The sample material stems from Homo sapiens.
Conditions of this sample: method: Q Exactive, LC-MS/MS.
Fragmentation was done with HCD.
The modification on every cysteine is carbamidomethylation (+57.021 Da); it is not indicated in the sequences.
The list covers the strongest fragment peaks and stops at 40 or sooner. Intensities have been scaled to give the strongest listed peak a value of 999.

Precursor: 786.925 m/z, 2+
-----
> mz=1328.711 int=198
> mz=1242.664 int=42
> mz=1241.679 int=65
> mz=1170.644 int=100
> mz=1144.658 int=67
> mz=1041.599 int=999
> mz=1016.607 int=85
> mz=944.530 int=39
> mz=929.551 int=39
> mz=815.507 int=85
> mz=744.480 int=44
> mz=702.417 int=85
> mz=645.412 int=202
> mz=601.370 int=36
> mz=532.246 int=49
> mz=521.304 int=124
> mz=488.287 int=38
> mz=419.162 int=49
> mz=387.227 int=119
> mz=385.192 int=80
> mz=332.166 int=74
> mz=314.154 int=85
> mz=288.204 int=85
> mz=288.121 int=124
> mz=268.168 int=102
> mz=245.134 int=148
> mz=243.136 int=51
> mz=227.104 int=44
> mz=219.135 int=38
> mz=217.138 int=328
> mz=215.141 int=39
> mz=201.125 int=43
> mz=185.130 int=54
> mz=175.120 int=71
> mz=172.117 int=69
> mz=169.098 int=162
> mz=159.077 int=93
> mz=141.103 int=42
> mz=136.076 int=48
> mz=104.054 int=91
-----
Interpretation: MLSAEPELTLAELR
Estimated confidence: very strong
Lower-ranked matches: -
Molecular formula: C68H117N17O23S | Calculated monoisotopic mass: 1571.8229 Da | Matched intensity: 74%
Peak labels: 1041.599 [y9], 217.138 [a2], 1328.711 [y12], 245.134 [b2], 288.121 [int(SAE)], 521.304 [y9++], 1170.644 [y10], 159.077 [int(SA)], 104.054 [Imm-M], 314.154 [b3-H2O], 815.507 [y7], 702.417 [y6], 288.204 [y2], 385.192 [b4-H2O], 332.166 [b3], 175.120 [y1], 1241.679 [y11], 185.130 [int(LA)], 243.136 [int(EL)], 532.246 [b5], 227.104 [int(EP)], 201.125 [int(LS)], 215.141 [int(LT)], 488.287 [y4], 601.370 [y5]